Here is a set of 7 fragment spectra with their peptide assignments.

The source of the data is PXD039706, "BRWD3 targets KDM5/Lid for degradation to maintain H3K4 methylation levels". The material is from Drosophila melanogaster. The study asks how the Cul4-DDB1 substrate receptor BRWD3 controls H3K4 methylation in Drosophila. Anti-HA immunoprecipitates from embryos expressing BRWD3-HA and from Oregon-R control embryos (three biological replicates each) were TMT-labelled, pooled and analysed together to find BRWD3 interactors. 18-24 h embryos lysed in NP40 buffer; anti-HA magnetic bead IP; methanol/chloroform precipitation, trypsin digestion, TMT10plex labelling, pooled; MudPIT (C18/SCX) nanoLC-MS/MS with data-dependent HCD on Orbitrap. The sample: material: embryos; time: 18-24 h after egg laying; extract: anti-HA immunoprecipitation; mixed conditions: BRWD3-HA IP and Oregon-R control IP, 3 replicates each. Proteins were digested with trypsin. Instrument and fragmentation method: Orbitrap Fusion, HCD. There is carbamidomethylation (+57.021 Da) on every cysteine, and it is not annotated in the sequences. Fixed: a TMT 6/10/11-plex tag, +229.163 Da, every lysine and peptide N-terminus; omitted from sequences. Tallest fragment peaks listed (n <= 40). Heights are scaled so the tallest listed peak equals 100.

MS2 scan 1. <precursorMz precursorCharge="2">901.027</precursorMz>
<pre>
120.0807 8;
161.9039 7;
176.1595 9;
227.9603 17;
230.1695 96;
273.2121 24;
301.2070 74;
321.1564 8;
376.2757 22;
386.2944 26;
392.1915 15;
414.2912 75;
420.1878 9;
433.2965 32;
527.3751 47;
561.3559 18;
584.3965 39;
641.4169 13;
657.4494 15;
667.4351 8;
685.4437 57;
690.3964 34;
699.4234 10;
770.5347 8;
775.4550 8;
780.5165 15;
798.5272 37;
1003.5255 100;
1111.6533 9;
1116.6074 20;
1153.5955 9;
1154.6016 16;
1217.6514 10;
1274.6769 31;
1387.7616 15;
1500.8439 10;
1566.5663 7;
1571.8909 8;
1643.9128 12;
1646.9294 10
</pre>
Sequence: AILGTLPTDEQGK (prob. 99%)
Identified fragments: y7 = 1003.5255 | cleaved tag = 230.1695 | b2 = 414.2912 | b1 = 301.2070 | b5 = 685.4437 | b3 = 527.3751 | b4 = 584.3965 | b6 = 798.5272 | y4 = 690.3964 | y2 = 433.2965 | y10 = 1274.6769 | a2 = 386.2944 | a1 = 273.2121 | y1 = 376.2757 | y8 = 1116.6074 | y3 = 561.3559 | a5 = 657.4494 | y11 = 1387.7616 | b6-H2O = 780.5165 | y9 = 1217.6514 | y12 = 1500.8439 | b9 = 1111.6533 | a6 = 770.5347 | b5-H2O = 667.4351

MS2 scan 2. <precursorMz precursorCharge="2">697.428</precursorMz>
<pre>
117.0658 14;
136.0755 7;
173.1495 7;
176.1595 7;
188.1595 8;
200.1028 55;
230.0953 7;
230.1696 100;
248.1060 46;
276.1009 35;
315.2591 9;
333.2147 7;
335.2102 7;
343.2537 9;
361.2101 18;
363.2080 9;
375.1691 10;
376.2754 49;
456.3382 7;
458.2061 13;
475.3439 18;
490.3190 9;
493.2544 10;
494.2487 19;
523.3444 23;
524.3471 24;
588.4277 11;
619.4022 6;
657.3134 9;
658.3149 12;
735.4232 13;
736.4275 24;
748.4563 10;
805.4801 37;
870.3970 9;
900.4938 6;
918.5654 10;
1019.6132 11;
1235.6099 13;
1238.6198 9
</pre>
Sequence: ILYLGDNK (prob. 90%)
Identified fragments: cleaved tag = 230.1696 | y1 = 376.2754 | b1 = 343.2537 | y2 = 490.3190 | a1 = 315.2591 | imm Y = 136.0755 | b2 = 456.3382 | b3 = 619.4022

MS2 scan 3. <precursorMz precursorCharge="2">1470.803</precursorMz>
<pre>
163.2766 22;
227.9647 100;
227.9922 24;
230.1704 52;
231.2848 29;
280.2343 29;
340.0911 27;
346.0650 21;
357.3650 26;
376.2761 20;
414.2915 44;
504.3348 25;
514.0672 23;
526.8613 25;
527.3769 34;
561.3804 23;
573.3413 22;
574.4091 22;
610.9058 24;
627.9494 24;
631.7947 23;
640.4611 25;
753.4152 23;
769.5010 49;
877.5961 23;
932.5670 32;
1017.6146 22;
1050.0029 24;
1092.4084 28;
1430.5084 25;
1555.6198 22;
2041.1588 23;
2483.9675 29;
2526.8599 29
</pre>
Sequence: LAIIEYMPALAGQLGQEFFDQK (prob. 90%)
Identified fragments: cleaved tag = 230.1704 | b5 = 769.5010 | b2 = 414.2915 | b3 = 527.3769 | b6 = 932.5670 | y2 = 504.3348 | b4 = 640.4611 | y1 = 376.2761

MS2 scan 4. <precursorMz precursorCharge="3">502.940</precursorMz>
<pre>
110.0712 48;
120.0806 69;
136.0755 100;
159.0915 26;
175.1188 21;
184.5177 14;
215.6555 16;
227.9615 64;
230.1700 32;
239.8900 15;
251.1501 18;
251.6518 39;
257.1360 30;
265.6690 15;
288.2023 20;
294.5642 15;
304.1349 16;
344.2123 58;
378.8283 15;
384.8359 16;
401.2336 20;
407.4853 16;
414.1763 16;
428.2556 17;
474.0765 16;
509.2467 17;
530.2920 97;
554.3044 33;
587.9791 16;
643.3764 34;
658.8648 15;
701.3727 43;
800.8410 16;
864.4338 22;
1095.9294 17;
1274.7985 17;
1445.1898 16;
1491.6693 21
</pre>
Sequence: NWLYFEHLR (prob. 99%)
Identified fragments: imm Y = 136.0755 | b2 = 530.2920 | imm F = 120.0806 | b1 = 344.2123 | imm H = 110.0712 | y5 = 701.3727 | b3 = 643.3764 | y4 = 554.3044 | cleaved tag = 230.1700 | imm W = 159.0915 | y6 = 864.4338 | y1 = 175.1188 | y2 = 288.2023 | internal HL = 251.1501 | internal FEH = 414.1763

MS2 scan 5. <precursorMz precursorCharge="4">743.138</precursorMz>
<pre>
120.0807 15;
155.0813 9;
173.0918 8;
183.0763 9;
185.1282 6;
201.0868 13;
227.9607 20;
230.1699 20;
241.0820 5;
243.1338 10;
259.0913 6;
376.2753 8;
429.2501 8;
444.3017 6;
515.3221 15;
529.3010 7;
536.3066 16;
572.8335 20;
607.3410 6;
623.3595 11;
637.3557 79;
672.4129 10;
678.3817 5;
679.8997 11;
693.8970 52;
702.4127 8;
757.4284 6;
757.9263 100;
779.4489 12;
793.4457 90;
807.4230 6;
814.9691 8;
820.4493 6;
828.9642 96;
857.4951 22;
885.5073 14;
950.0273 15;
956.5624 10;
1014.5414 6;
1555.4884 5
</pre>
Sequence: TLLGQDVIFLSDCVGSEVEAACK (prob. 90%)
Identified fragments: b6 = 857.4951 | cleaved tag = 230.1699 | y2 = 536.3066 | imm F = 120.0807 | b7 = 956.5624 | y1 = 376.2753 | y5 = 807.4230 | b2 = 444.3017 | y3 = 607.3410 | y4 = 678.3817

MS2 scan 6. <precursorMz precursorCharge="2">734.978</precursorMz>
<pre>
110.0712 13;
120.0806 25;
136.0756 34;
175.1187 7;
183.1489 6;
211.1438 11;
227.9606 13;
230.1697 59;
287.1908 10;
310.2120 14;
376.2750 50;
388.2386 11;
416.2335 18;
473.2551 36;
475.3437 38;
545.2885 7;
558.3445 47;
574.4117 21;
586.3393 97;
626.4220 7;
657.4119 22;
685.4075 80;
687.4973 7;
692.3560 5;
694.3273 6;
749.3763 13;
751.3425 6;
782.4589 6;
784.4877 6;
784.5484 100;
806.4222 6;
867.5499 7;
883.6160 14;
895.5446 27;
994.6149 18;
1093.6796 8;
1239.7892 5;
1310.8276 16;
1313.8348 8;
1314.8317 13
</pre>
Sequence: GEGIVPLVVK (prob. 99%)
Identified fragments: y5 = 784.5484 | b4 = 586.3393 | b5 = 685.4075 | cleaved tag = 230.1697 | y1 = 376.2750 | a4 = 558.3445 | y2 = 475.3437 | b3 = 473.2551 | b7 = 895.5446 | a5 = 657.4119 | y3 = 574.4117 | b8 = 994.6149 | b2 = 416.2335 | internal IVP = 310.2120 | y6 = 883.6160 | internal PL = 211.1438 | a2 = 388.2386 | b1 = 287.1908 | b9 = 1093.6796 | a7 = 867.5499 | y4 = 687.4973 | internal PL-CO = 183.1489 | b6 = 782.4589

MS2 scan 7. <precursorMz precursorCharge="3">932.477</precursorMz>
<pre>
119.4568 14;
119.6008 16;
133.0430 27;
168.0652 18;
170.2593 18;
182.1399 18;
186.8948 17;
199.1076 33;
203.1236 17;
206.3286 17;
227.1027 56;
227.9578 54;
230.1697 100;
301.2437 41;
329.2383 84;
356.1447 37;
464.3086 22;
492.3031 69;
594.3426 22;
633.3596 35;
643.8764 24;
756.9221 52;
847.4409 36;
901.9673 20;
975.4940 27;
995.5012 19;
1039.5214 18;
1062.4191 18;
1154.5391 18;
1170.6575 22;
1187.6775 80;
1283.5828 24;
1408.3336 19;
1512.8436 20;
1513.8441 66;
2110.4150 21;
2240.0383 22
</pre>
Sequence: VYPEEFCEPEVPTLSRPCK (prob. 99%)
Identified fragments: cleaved tag = 230.1697 | b1 = 329.2383 | y8 = 1187.6775 | b2 = 492.3031 | internal PE = 227.1027 | y11(2+) = 756.9221 | a1 = 301.2437 | internal PEE = 356.1447 | b5 = 847.4409 | y3 = 633.3596 | internal PT = 199.1076 | imm C(cam) = 133.0430 | y9(2+) = 643.8764 | b8 = 1283.5828 | a2 = 464.3086 | y8(2+) = 594.3426 | y8-NH3 = 1170.6575 | y11 = 1512.8436 | y15(2+) = 1039.5214 | b7 = 1154.5391